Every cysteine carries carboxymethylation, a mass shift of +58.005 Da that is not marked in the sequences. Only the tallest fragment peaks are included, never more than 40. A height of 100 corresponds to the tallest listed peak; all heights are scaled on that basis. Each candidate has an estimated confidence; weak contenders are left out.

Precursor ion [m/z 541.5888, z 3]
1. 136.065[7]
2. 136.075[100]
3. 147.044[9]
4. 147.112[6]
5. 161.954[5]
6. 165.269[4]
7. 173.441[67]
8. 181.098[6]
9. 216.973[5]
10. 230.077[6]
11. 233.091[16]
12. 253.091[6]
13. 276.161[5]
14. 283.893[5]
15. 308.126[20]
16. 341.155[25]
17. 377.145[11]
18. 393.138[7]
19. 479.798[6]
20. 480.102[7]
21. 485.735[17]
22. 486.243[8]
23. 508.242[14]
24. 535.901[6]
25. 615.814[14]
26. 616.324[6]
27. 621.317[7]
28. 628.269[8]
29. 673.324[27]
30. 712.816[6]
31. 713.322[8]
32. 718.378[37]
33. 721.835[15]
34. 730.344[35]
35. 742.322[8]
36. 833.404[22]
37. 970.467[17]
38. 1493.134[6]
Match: YNDFLHDPLSLCK (0.99)
Mods: only the fixed ones; Chemical formula: C73H107N17O23S; Error: -0.0 ppm; Bond coverage: 9 of 12; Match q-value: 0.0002; Neutral mass: 1621.745 Da; Stretches of unproven order: F4-L5, P8-L9, S10-L11
Annotated peaks:
1. 136.065[7] [none]
2. 136.075[100] [imm. Y]
3. 147.044[9] [none]
4. 147.112[6] [y1]
5. 161.954[5] [none]
6. 165.269[4] [none]
7. 173.441[67] [none]
8. 181.098[6] [none]
9. 216.973[5] [none]
10. 230.077[6] [int(ND)]
11. 233.091[16] [none]
12. 253.091[6] [int(HD)]
13. 276.161[5] [none]
14. 283.893[5] [none]
15. 308.126[20] [y2]
16. 341.155[25] [none]
17. 377.145[11] [int(NDF)]
18. 393.138[7] [b3]
19. 479.798[6] [none]
20. 480.102[7] [none]
21. 485.735[17] [y8²⁺]
22. 486.243[8] [none]
23. 508.242[14] [y4]
24. 535.901[6] [none]
25. 615.814[14] [y10²⁺]
26. 616.324[6] [none]
27. 621.317[7] [none]
28. 628.269[8] [none]
29. 673.324[27] [y11²⁺]
30. 712.816[6] [none]
31. 713.322[8] [none]
32. 718.378[37] [y6]
33. 721.835[15] [y12-NH3²⁺]
34. 730.344[35] [y12²⁺]
35. 742.322[8] [none]
36. 833.404[22] [y7]
37. 970.467[17] [y8]
38. 1493.134[6] [none]

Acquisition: Organism: Homo sapiens. For digestion, trypsin was used. For these measurements the instrument was Orbitrap Fusion.